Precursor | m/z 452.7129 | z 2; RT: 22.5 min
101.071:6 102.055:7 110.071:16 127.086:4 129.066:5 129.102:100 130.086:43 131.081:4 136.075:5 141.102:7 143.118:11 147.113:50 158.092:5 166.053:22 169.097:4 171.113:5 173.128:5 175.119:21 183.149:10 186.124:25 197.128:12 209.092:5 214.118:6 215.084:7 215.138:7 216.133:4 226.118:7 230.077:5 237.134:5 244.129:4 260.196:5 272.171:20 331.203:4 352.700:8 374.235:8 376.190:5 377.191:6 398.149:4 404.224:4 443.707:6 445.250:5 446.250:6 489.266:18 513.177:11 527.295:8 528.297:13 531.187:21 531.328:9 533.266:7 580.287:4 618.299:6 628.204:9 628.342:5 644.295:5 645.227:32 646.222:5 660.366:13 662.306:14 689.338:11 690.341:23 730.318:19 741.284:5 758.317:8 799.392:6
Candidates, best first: {"C[+39.9949]GSKDNIK": "70%", "none of these": "30%"}
Precursor neutral mass: 903.411 Da
Annotation: 147.113 (y1+); 260.196 (y2+); 374.235 (y3+); 489.266 (y4+); 352.700 (y6++); 531.187 (b5+); 645.227 (b6+); 758.317 (b7+); 129.102 (y1-H2O+); 130.086 (y1-NH3+); 398.149 (b4-H2O+); 513.177 (b5-H2O+); 628.204 (b6-NH3+); 741.284 (b7-NH3+); 730.318 (a7+); 443.707 (parent-H2O++)

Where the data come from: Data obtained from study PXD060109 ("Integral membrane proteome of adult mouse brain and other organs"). The biological source of the sample is Mus musculus. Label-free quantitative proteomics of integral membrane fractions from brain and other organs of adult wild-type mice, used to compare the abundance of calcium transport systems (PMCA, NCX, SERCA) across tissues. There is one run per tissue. Sample details: genotype: wild type; material: forebrain; extract: integral membrane fraction (carbonate-extracted); time: adult. Enzyme used for proteolysis: trypsin.